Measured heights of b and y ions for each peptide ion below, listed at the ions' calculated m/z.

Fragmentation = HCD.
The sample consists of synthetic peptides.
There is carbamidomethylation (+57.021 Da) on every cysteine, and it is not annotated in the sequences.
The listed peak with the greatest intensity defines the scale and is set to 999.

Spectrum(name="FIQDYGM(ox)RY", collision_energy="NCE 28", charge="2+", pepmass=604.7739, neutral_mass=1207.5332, mass=[182.081, 261.160, 338.182, 353.155, 389.218, 474.698, 485.218, 504.245, 531.240, 542.239, 705.302, 820.329, 948.388, 1061.472], relInt=[60, 260, 50, 60, 80, 190, 40, 70, 70, 260, 280, 509, 999, 60], assignment=["y1", "b2", "y2", "y5^2", "b3", "y7^2", "y3", "b4", "y8^2", "y4", "y5", "y6", "y7", "y8"])

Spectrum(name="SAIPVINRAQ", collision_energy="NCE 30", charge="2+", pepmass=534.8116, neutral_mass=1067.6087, mass=[147.076, 272.160, 369.213, 461.777, 468.282, 601.342, 700.410, 922.547], relInt=[508, 17, 305, 135, 135, 999, 728, 186], assignment=["y1", "b3", "b4", "b9^2", "b5", "y5", "y6", "b9"])

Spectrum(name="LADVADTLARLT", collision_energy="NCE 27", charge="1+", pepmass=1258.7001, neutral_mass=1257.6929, mass=[573.372, 674.420, 686.336, 789.446, 799.420, 870.457, 959.552, 1026.558, 1074.579, 1139.642], relInt=[40, 999, 50, 50, 30, 30, 959, 240, 110, 310], assignment=["y5", "y6", "b7", "y7", "b8", "b9", "y9", "b10", "y10", "b11"])

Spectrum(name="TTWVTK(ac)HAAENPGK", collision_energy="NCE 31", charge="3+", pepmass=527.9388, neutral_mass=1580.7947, mass=[147.113, 203.103, 204.134, 301.187, 389.182, 412.206, 415.230, 497.259, 544.273, 547.783, 597.317, 615.310, 641.315, 686.347, 689.841, 690.357, 740.881, 823.406, 993.511, 1094.559, 1193.627], relInt=[110, 290, 50, 420, 20, 120, 100, 170, 60, 599, 769, 140, 20, 270, 40, 999, 70, 320, 80, 180, 20], assignment=["y1", "b2", "y2", "y3", "b3", "y8^2", "y4", "y9^2", "y5", "y10^2", "y11^2", "y6", "b11^2", "y7", "b12^2", "y12^2", "y13^2", "y8", "y9", "y10", "y11"])

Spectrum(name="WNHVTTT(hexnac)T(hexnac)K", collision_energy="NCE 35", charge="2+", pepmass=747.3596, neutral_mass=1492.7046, mass=[147.113, 301.130, 438.188, 451.240, 537.257, 638.305, 739.352], relInt=[100, 40, 999, 150, 599, 300, 190], assignment=["y1", "b2", "b3", "y2", "b4", "b5", "b6"])

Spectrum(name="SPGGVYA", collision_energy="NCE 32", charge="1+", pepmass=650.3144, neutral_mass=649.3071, mass=[185.092, 242.114, 253.118, 299.135, 352.187, 398.203, 561.267, 563.282], relInt=[150, 140, 250, 819, 50, 999, 100, 130], assignment=["b2", "b3", "y2", "b4", "y3", "b5", "b6", "y6"])

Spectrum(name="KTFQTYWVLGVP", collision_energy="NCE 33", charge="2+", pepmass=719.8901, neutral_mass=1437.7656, mass=[116.071, 215.139, 478.237, 505.277, 527.771, 606.325, 612.824, 769.388, 955.467, 1054.536, 1167.620, 1224.641, 1323.710], relInt=[999, 60, 110, 30, 30, 50, 20, 170, 260, 380, 50, 280, 50], assignment=["y1", "y2", "b7^2", "b4", "b8^2", "b5", "b10^2", "b6", "b7", "b8", "b9", "b10", "b11"])

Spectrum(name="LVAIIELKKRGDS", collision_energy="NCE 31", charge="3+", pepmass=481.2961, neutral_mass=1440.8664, mass=[106.050, 213.160, 284.197, 402.240, 434.199, 466.762, 523.304, 562.294, 579.846, 615.364, 664.898, 690.389, 803.473, 932.516, 1045.600], relInt=[20, 120, 30, 30, 20, 40, 180, 50, 120, 999, 190, 50, 40, 60, 40], assignment=["y1", "b2", "b3", "y7^2", "y4", "y8^2", "y9^2", "y5", "y10^2", "y11^2", "y12^2", "y6", "y7", "y8", "y9"])